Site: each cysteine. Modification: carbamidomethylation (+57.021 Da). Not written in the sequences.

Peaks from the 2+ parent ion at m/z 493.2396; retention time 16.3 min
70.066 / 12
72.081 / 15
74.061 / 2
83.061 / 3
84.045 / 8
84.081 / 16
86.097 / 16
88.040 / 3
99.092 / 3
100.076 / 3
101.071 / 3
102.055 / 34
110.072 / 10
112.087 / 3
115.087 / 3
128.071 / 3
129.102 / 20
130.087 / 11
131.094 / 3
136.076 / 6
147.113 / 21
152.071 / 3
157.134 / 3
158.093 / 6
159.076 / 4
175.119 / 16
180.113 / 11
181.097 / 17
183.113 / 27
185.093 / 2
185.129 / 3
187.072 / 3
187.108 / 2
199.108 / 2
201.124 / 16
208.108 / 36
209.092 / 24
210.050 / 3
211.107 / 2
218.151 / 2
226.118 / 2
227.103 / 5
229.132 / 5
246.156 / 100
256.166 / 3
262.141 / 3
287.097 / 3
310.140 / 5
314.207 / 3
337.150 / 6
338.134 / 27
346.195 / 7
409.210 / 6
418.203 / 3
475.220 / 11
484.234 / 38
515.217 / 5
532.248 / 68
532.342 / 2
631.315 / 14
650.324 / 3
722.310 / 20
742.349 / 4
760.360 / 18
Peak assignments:
y1 175.12
y2 246.16
y4 418.20
y5 475.22
y6 532.25
y7 631.32
y8 760.36
b2 226.12
y1-NH3 158.09
y2-NH3 229.13
y6-NH3 515.22
y8-H2O 742.35
b2-H2O 208.11
b2-NH3 209.09
b3-H2O 337.15
b3-NH3 338.13
b8-H2O 722.31
a1 101.07
parent-H2O(2+) 484.23
internal DA-CO 159.08
internal DA 187.07
internal PE-CO 199.11
internal PE 227.10
internal GGGD 287.10
immonium P 70.07
immonium V 72.08
immonium E-H2O 84.05
immonium D 88.04
immonium E 102.06
immonium R-NH3 112.09
Peptide: QPEVGGGDAR (prob. 99%)
Mods: none | Elemental formula: C39H64N14O16 | Calculated mass: 984.4625 Da | Precursor error: +2.2 ppm | Bonds covered: 7 of 9 | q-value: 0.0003 | Protein: Spliceosome RNA helicase DDX39B homolog (hel-1, Q18212)

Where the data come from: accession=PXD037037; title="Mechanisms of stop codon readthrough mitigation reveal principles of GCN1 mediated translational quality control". The study covers Caenorhabditis elegans and Homo sapiens. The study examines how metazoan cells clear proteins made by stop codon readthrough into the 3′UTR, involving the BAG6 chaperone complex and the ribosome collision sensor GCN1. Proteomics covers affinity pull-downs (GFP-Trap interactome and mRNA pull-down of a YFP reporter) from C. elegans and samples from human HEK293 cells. Enzymatic digestion was performed using trypsin. Spectra from Q Exactive HF, fragmentation method HCD.